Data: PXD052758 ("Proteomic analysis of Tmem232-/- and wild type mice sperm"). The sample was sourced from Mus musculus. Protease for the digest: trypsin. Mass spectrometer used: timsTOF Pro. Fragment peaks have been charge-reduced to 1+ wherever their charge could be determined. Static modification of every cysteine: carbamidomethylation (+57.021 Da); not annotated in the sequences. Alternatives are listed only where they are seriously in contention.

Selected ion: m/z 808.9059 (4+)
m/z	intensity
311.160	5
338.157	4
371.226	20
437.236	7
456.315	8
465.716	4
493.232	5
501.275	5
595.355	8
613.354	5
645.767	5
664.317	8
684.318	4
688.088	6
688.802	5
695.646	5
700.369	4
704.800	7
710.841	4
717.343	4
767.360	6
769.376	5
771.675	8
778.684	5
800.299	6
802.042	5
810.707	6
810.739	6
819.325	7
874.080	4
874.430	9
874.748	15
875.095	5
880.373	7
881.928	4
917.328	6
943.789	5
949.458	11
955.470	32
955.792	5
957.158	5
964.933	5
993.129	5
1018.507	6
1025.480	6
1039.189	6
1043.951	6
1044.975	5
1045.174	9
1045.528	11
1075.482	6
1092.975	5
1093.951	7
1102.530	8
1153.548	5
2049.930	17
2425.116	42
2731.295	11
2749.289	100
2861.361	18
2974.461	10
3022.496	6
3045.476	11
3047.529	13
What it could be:
* VSALIESLNQKPQSTGDHPQPTDTTHTTTK, probable, 90%
Modifications: none
Calculated mass: 3231.6008 Da
Mass error: -1.9 ppm
Share of listed intensity explained: 33%
Cleavages seen: 8 of 29
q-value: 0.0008
Protein: DnaJ homolog subfamily B member 12 (Dnajb12, Q9QYI4)
Organism: Mus musculus
Residues the ladder does not order: S2-L4, S7-N9, Q10-K11, P12-H18, P19-Q20, P21-K30
Labelled peaks: 371.226 b4; 613.354 b6; 664.317 y12^2; 769.376 y21^3; 874.080 y24^3; 1025.480 y19^2; 1045.174 y29^3; 1102.530 y10; 1153.548 y21^2; 2049.930 y19; 2731.295 y25-H2O; 2749.289 y25